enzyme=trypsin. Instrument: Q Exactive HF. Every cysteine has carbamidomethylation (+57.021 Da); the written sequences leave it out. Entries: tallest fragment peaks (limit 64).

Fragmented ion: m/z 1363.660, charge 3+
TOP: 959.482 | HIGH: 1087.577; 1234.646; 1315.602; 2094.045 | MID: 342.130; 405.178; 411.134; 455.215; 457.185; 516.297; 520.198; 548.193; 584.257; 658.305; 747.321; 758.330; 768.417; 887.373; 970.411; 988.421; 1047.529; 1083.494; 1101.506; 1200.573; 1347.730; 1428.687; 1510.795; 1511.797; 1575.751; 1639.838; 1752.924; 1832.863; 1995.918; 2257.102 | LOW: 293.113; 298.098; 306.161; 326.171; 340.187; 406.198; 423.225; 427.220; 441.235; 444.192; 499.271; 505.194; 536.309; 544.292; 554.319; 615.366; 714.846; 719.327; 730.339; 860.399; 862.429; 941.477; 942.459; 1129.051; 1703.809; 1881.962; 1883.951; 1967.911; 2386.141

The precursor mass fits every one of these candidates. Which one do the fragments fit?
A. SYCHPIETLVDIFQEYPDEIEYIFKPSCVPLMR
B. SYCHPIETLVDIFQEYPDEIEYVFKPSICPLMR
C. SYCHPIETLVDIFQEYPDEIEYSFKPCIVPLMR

Which one? A, SYCHPIETLVDIFQEYPDEIEYIFKPSCVPLMR. How many b and y ions does each candidate match? 35 for A, 29 for B and 30 for C.

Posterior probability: 0.99
Ion assignments:
| m/z | ion |
|---|---|
| 306.161 | y2 |
| 516.297 | y4 |
| 615.366 | y5 |
| 862.429 | y7 |
| 959.482 | y8 |
| 1087.577 | y9 |
| 544.292 | y9++ |
| 1234.646 | y10 |
| 1347.730 | y11 |
| 1510.795 | y12 |
| 1639.838 | y13 |
| 1752.924 | y14 |
| 1881.962 | y15 |
| 941.477 | y15++ |
| 2094.045 | y17 |
| 1047.529 | y17++ |
| 2257.102 | y18 |
| 1129.051 | y18++ |
| 2386.141 | y19 |
| 411.134 | b3 |
| 548.193 | b4 |
| 758.330 | b6 |
| 887.373 | b7 |
| 444.192 | b7++ |
| 988.421 | b8 |
| 1101.506 | b9 |
| 1200.573 | b10 |
| 1315.602 | b11 |
| 658.305 | b11++ |
| 1428.687 | b12 |
| 714.846 | b12++ |
| 1575.751 | b13 |
| 1703.809 | b14 |
| 1832.863 | b15 |
| 1995.918 | b16 |
| 499.271 | y4-NH3 |
| 942.459 | y8-NH3 |
| 970.411 | b8-H2O |
| 1083.494 | b9-H2O |
| 520.198 | a4 |
| 730.339 | a6 |
| 293.113 | int. EY |
| 298.098 | int. CH |
| 340.187 | int. PIE |
| 342.130 | int. PDE |
| 405.178 | int. FQE |
| 406.198 | int. IEY |
| 441.235 | int. PIET |
| 455.215 | int. PDEI |
| 505.194 | int. EYPD |
| 554.319 | int. PIETL |
| 584.257 | int. PDEIE |
| 747.321 | int. PDEIEY |
| 1511.797 | y12 M+1 |